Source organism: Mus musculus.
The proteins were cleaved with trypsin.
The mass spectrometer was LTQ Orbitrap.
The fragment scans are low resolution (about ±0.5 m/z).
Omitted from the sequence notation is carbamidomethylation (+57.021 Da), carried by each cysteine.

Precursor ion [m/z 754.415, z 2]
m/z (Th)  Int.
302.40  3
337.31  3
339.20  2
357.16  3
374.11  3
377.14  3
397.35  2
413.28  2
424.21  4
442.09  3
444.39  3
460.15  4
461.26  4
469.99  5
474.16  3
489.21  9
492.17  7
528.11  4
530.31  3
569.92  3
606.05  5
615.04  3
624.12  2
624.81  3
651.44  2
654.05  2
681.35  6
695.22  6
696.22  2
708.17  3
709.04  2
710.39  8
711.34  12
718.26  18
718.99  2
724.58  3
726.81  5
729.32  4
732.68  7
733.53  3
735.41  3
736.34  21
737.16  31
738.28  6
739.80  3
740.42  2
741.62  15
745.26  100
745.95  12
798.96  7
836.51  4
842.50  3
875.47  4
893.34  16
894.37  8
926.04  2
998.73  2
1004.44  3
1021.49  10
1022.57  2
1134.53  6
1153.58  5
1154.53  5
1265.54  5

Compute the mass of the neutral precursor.
Mass (neutral) 1506.815 Da, computed as (m/z − 1.00728) × 2.

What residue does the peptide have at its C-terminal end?
K, that is, lysine.

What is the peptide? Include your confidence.
QNMLQGTEIGVLAK(+6)
Probability: 99%
Competing matches: none

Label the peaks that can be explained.
735.41 (y7+), 836.51 (y8+), 893.34 (y9+), 1021.49 (y10+), 1134.53 (y11+), 1265.54 (y12+), 374.11 (b3+), 615.04 (b5+), 718.26 (y7-NH3+), 875.47 (y9-H2O+), 1004.44 (y10-NH3+), 469.99 (b4-NH3+), 745.26 (precursor-H2O++), 894.37 (y9+ iso1), 1022.57 (y10+ iso1)

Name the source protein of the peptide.
GTP:AMP phosphotransferase AK3, mitochondrial (Ak3, Q9WTP7), residues 44 to 57.

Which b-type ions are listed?
b3 and b5.